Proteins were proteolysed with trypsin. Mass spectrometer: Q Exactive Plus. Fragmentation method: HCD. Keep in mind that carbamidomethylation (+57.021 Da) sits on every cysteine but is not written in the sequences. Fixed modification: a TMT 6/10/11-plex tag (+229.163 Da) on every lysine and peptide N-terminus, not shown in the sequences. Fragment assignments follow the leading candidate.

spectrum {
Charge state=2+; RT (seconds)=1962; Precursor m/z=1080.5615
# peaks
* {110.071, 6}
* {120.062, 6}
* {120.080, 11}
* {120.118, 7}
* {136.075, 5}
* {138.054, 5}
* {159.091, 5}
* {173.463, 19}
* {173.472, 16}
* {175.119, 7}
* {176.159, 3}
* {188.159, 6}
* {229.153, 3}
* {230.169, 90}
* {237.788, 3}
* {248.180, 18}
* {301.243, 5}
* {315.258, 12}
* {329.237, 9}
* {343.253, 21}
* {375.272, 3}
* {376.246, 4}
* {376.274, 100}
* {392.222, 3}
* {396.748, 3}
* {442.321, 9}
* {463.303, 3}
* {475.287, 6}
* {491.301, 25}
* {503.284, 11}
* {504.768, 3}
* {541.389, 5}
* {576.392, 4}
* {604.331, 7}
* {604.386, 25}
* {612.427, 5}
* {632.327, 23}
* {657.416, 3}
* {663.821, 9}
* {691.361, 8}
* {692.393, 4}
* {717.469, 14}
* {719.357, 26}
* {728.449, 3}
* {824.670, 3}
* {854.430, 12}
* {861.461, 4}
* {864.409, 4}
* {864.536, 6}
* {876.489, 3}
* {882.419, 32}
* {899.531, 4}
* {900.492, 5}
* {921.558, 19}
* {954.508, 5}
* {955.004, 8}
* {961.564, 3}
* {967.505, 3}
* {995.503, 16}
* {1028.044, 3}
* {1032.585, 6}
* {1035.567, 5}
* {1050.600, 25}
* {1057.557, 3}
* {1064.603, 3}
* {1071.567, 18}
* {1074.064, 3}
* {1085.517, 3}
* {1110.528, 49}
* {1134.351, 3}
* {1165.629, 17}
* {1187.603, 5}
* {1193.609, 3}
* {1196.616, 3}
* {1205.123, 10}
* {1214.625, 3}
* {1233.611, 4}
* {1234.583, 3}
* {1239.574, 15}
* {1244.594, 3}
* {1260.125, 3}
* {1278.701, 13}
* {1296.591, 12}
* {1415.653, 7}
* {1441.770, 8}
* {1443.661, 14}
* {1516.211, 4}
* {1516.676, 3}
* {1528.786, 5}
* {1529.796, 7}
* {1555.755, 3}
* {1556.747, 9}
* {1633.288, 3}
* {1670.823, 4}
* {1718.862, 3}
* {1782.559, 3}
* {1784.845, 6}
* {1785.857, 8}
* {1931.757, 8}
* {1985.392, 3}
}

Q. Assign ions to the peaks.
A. 376.274: y1 | 491.301: y2 | 604.386: y3 | 717.469: y4 | 864.536: y5 | 921.558: y6 | 1050.600: y7 | 1165.629: y8 | 1278.701: y9 | 1441.770: y10 | 343.253: b1 | 503.284: b2 | 632.327: b3 | 719.357: b4 | 882.419: b5 | 995.503: b6 | 1110.528: b7 | 1239.574: b8 | 1296.591: b9 | 1443.661: b10 | 1556.747: b11 | 1784.845: b13 | 1032.585: y7-H2O | 864.409: b5-H2O | 315.258: a1 | 475.287: a2 | 604.331: a3 | 691.361: a4 | 854.430: a5 | 967.505: a6 | 1071.567: parent-H2O²⁺ | 120.080: imm(F) | 136.075: imm(Y) | 230.169: tag ion | 1785.857: b13+i

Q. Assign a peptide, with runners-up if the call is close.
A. LCESYLDEGFILDK
Chance of being right: 99%
Alternatives: none

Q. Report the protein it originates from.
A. T-complex protein 1 subunit beta (CTHT_0000220, G0RXS5, Chaetomium thermophilum), residues 206 to 219.

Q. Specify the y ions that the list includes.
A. y1, y2, y3, y4, y5, y6, y7, y8, y9 and y10.